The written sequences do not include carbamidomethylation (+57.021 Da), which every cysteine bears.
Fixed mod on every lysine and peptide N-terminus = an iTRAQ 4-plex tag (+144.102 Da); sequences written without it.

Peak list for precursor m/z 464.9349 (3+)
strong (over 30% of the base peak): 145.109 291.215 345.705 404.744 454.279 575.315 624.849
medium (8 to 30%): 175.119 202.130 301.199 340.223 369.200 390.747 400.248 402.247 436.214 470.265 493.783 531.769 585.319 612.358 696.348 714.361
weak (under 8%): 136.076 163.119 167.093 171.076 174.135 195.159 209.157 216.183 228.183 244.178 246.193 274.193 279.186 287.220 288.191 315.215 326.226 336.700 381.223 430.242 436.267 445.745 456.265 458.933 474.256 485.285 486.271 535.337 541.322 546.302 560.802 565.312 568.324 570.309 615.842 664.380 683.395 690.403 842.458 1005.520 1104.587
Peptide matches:
  VYKEMYK [99%]
Mods: only the fixed ones; Mass error: -1.4 ppm; Bond coverage: 6 of 6; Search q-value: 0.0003; Observed mass: 1391.783 Da; Stretches of unproven order: none
Fragment matches:
575.315  y6^2
454.279  y2
291.215  y1
404.744  b4^2
145.109  intact tag
493.783  y5^2
585.319  y3
714.361  y4
340.223  b3^2
470.265  b5^2
696.348  y4-18
436.267  y2-18
136.076  imm Y
458.933  precursor-18^3
565.312  int(YKE)
244.178  b1
216.183  a1

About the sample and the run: Source species: Homo sapiens. Protein cleavage by trypsin. Fragment spectra were generated by HCD and measured on LTQ Orbitrap.